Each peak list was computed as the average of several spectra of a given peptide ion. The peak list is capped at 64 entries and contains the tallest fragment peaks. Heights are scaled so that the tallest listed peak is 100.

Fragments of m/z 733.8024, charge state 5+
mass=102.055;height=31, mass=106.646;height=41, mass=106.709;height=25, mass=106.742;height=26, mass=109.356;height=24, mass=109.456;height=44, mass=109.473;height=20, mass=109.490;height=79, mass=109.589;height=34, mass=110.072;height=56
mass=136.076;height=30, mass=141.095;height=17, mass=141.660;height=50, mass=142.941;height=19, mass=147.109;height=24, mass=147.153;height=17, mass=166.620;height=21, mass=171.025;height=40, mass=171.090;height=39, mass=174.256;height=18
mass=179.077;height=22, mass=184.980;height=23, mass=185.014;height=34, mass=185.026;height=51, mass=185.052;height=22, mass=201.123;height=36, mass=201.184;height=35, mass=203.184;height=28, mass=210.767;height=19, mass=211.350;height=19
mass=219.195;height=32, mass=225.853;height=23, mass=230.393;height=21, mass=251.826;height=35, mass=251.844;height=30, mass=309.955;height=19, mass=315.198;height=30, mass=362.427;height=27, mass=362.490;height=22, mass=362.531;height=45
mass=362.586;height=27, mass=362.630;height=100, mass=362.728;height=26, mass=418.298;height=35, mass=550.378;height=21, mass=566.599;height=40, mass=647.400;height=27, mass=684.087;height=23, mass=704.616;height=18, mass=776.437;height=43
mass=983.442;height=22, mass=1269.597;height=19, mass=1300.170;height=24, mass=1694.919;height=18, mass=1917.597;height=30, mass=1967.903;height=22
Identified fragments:
immonium E	102.055
immonium H	110.072
b1	418.298
y2	550.378
b4	647.400
b5	776.437
Best match: [+304.2054]-IGTAEVESALVLHPQC[+57.0215]AEAAVVGIEHEVK[+304.2054] (uncertain, 60%)

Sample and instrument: The sample was sourced from Arabidopsis thaliana. Fragmentation type: HCD.